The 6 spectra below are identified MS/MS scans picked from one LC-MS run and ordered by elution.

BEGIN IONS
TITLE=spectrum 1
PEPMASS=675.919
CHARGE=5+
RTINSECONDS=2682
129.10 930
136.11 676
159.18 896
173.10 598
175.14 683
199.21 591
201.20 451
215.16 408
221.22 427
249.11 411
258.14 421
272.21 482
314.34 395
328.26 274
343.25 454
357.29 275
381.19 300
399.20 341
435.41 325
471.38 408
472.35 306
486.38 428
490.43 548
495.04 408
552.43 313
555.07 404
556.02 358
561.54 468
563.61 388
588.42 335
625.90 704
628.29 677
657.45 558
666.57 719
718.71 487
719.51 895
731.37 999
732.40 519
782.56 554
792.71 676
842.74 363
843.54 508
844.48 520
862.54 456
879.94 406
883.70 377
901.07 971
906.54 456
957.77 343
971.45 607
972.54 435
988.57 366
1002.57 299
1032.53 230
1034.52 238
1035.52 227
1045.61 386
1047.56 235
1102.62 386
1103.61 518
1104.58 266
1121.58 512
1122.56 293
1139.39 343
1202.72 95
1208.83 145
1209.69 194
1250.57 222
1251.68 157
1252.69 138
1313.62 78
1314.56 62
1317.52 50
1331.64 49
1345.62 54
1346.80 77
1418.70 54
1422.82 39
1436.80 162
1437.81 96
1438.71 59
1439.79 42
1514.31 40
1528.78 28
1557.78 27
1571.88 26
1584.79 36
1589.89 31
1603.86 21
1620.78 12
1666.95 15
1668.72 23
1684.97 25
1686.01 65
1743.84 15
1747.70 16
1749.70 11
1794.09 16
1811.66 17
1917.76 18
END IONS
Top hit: TSSRPAMIGSLTDGSTETFWESGDEDKNKTK
Estimated confidence: 99%
Modified residues: none | Molecular formula: C141H223N39O55S | Intensity explained: 31%
Fragment ions: y4 at 490.43, y7 +EDK at 862.54, y9 +GD at 1034.52, y10 +S at 1121.58, y10^2+ at 561.54, y11 +E at 1250.57, y11^2+ at 625.90, y12 +W at 1436.80, y14 +TF at 1684.97, b8 at 844.48, b10 +GS at 988.57, b10^2+ at 495.04, b12 +LT at 1202.72, y1-H2O at 129.10, y12-H2O at 1418.70, b3-H2O at 258.14, b7-H2O^2+ at 357.29, b10-NH3 at 971.45, a14 at 1346.80, b7 or b15^2+ at 731.37, imm W at 159.18, b10-NH3 isotope at 972.54, y10 isotope at 1122.56, y11 isotope at 1251.68, y12 isotope at 1437.81

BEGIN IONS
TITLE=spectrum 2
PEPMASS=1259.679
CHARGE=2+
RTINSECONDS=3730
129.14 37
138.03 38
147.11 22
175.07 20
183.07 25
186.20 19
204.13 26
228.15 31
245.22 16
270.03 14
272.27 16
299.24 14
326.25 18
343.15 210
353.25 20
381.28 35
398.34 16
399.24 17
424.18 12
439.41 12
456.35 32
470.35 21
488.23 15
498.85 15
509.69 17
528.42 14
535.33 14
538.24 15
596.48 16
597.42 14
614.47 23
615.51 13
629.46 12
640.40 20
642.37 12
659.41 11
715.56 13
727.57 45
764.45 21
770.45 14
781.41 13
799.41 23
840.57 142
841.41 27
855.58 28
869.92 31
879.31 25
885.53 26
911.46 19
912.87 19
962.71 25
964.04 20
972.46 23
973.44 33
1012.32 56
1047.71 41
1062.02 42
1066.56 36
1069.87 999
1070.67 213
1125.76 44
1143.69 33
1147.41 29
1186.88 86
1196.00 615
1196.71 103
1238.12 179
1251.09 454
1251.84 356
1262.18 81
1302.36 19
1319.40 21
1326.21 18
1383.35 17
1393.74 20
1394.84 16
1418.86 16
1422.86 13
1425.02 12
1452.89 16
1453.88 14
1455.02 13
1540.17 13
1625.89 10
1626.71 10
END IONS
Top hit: RADLAISAITITPERESVVDFSK
Estimated confidence: 98%
Modified residues: none | Molecular formula: C110H184N30O37 | Intensity explained: 53%
Fragment ions: y1 +K at 147.11, y3 +FS at 381.28, y9 at 1066.56, y10 +E at 1196.00, b2 +RA at 228.15, b3 +D at 343.15, b4 +L at 456.35, b7 +AIS at 727.57, b11 at 1125.76, b18^2+ at 962.71, b20^2+ +VD at 1069.87, b22^2+ +FS at 1186.88, y7-NH3 at 764.45, prec-H2O^2+ at 1251.09

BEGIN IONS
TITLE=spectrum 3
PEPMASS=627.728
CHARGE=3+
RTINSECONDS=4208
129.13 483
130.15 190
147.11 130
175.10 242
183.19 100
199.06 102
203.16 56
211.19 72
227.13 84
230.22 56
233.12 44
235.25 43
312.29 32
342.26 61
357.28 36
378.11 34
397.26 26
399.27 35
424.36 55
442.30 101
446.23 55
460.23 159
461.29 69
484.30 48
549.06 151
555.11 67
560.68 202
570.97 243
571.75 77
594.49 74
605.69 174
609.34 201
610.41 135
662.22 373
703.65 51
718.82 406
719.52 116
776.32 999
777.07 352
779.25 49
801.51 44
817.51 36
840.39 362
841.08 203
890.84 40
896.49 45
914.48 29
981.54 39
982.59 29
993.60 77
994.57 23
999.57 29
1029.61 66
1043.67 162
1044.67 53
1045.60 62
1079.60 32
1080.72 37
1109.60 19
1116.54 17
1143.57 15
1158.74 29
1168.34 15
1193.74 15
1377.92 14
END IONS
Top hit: TTKDIILPFRVIPLVR
Estimated confidence: 99%
Modified residues: none | Molecular formula: C89H153N23O21 | Intensity explained: 43%
Fragment ions: y1 +R at 175.10, y4 +PLV at 484.30, y8 at 999.57, y9^2+ +P at 549.06, y10^2+ +L at 605.69, y11^2+ +I at 662.22, y12^2+ +I at 718.82, y13^2+ +D at 776.32, y14^2+ +K at 840.39, y14^3+ at 560.68, y15^2+ +T at 890.84, b2 +TT at 203.16, b4 +KD at 446.23, b9 at 1029.61

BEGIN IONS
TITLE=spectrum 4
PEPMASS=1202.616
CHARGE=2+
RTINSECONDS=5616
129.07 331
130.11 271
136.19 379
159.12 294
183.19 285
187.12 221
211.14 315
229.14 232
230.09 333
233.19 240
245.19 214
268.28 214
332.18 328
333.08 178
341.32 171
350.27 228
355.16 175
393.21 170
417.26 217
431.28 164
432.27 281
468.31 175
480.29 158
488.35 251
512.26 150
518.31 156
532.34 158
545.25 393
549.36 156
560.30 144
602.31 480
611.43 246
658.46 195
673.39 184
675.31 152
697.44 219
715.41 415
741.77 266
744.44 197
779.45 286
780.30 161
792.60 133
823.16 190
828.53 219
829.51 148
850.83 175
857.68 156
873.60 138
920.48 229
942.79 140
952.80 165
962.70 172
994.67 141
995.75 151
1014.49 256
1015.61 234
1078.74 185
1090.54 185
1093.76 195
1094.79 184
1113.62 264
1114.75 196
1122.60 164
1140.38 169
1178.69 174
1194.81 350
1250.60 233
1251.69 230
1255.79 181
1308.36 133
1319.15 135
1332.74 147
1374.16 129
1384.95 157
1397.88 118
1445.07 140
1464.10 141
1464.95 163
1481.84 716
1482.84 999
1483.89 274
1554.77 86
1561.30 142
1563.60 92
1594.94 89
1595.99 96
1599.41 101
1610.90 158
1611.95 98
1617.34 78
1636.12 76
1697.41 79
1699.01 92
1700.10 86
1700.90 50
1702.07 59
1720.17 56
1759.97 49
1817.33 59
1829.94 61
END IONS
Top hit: YSVVEESEPGTLVGNVAQDLGLK
Estimated confidence: 99%
Modified residues: none | Molecular formula: C105H170N26O38 | Intensity explained: 20%
Fragment ions: y5 at 545.25, y6 +Q at 673.39, y7 +A at 744.44, y10 +GNV at 1014.49, y11 +V at 1113.62, y14 +GTL at 1384.95, y15 +P at 1481.84, y16 +E at 1610.90, b3 +YSV at 350.27, y1-H2O at 129.07, b2-H2O at 233.19, b3-H2O at 332.18, b4-H2O at 431.28, b5-H2O at 560.30, y11 isotope at 1114.75, y16 isotope at 1611.95

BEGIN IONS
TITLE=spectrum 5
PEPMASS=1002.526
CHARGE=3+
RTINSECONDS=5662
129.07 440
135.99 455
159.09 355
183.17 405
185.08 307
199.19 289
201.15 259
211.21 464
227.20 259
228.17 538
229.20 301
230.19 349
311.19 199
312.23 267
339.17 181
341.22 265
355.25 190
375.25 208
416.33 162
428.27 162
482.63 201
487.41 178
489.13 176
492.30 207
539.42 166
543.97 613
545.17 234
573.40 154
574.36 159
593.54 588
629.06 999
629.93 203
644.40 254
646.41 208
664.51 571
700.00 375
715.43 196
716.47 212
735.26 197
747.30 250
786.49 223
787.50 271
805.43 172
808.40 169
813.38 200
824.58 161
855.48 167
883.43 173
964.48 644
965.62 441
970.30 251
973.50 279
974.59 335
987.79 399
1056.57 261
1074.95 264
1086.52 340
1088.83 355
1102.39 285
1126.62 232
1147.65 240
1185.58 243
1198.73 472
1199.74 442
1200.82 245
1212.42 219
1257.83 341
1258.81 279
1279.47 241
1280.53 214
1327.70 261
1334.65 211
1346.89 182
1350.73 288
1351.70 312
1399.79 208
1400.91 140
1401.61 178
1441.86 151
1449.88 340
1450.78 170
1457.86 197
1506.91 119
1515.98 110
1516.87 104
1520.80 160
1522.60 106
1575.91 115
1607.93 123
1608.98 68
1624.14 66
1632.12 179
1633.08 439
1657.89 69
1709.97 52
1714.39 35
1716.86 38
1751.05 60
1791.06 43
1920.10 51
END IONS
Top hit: RNEFLSPELVAAASAVADSLPFDKQTTK
Estimated confidence: 99%
Modified residues: none | Molecular formula: C133H213N35O44 | Intensity explained: 35%
Fragment ions: y8 at 964.48, y9^2+ +L at 539.42, y11 +DS at 1279.47, y12 +A at 1350.73, y13 +V at 1449.88, y14 +A at 1520.80, y15 +S at 1607.93, y19 at 1920.10, b2^2+ +RN at 135.99, b6 at 747.30, b8 +PE at 973.50, b8^2+ at 487.41, b9 +L at 1086.52, b9^2+ at 543.97, b10 +V at 1185.58, b10^2+ at 593.54, b11^2+ +A at 629.06, b12 +A at 1327.70, b12^2+ at 664.51, b13^2+ +A at 700.00, y10-NH3 at 1147.65, b17-NH3 at 1709.97, a1 or y1-H2O at 129.07, y8 isotope at 965.62, y11 isotope at 1280.53, y13 isotope at 1450.78, y15 isotope at 1608.98

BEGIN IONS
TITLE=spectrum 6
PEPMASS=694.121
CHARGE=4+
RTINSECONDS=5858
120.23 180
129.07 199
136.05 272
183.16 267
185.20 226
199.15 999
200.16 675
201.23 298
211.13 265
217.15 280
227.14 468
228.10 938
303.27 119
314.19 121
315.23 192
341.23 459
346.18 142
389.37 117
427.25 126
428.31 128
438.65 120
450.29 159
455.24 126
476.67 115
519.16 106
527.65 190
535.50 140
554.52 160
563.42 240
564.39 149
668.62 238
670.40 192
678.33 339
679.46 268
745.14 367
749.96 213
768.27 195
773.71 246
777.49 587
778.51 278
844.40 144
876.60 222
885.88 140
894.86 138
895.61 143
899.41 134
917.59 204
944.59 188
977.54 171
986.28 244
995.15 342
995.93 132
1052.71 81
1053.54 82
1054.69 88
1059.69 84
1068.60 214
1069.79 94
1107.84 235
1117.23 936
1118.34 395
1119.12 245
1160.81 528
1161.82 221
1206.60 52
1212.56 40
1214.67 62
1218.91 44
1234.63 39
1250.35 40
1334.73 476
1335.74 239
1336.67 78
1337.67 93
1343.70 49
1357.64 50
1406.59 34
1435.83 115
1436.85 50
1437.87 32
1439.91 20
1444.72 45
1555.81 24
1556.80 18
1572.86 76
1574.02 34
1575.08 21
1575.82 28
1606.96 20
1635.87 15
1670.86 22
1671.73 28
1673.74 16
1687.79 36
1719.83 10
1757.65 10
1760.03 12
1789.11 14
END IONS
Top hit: ILNLSPFTVTDHTPMETVVDIFRK
Estimated confidence: 99%
Modified residues: none | Molecular formula: C126H201N31O37S | Intensity explained: 48%
Fragment ions: y2 +RK at 303.27, y3 +F at 450.29, y4 +I at 563.42, y5 +D at 678.33, y6 +V at 777.49, y6^2+ at 389.37, y7 +V at 876.60, y8 +T at 977.54, y11 +PME at 1334.73, y12 +T at 1435.83, y13 +H at 1572.86, y14 +D at 1687.79, y14^2+ at 844.40, y15^2+ +T at 894.86, y16^2+ +V at 944.59, y17^2+ +T at 995.15, y19^2+ +PF at 1117.23, y19^3+ at 745.14, y20^2+ +S at 1160.81, b2 +IL at 227.14, b3 +N at 341.23, b13 at 1439.91, b16^2+ +PME at 899.41, y1-H2O at 129.07, y13-NH3 at 1555.81, y14-NH3 at 1670.86, y18-H2O^2+ at 1059.69, a2 at 199.15, y18^2+ or b10-H2O at 1068.60, imm F at 120.23, y6 isotope at 778.51, y11 isotope at 1335.74, y12 isotope at 1436.85, y13-NH3 isotope at 1556.80, y13 isotope at 1574.02, y14-NH3 isotope at 1671.73

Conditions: This sample is of Mus musculus origin. Conditions of this sample: strain: Swiss; material: brain synaptic membrane fraction; time: postnatal day 15; extract: immunoprecipitation, on-bead tryptic digest. Proteins were digested with trypsin. Fragment spectra were generated by HCD and measured on Orbitrap Fusion Lumos. Fragment masses are of low resolution, good to about 0.5 m/z.